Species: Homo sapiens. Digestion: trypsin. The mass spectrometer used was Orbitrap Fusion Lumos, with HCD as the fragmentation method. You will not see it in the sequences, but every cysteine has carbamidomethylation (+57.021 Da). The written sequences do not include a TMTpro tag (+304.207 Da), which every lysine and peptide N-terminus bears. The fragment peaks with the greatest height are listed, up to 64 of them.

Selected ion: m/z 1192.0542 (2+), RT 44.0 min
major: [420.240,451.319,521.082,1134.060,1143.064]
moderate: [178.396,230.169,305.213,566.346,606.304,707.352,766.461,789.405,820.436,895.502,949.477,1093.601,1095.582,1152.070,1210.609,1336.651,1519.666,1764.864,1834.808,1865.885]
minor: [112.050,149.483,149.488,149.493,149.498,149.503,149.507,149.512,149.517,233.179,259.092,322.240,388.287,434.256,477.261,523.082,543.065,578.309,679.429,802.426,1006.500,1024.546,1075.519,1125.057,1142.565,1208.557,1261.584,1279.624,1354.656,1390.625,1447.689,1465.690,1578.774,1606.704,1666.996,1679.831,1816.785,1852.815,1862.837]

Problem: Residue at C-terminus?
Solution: K, that is, lysine.

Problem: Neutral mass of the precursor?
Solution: Applying (m/z − 1.00728) × 2 yields 2382.094 Da.

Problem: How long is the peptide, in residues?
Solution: Length: 16 residues.

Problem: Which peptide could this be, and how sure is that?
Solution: DGETLEGS(ph)DAEESLDK (firm, 99%)

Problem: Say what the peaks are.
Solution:
1143.064 precursor-H3PO4^2+
451.319 y1
420.240 b1
949.477 b6
1095.582 y7
1336.651 y10-H3PO4
566.346 y2
606.304 b3
707.352 b4
766.461 y4
1834.808 b15-H3PO4
820.436 b5
305.213 cleaved tag
895.502 y5
1210.609 y8
1519.666 b12-H3PO4
1865.885 y15-H3PO4
1024.546 y6
679.429 y3
1075.519 b8-H3PO4
1578.774 y12-H3PO4
1390.625 b11-H3PO4
1679.831 y13-H3PO4
1006.500 b7
1465.690 y11-H3PO4
578.309 a3
1261.584 b10-H3PO4
802.426 b5-H2O
477.261 b2
1279.624 y9-H3PO4
259.092 int(EE)
1606.704 b13-H3PO4

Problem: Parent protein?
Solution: Chromodomain-helicase-DNA-binding protein 7 (CHD7, Q9P2D1), residues 2949 to 2964.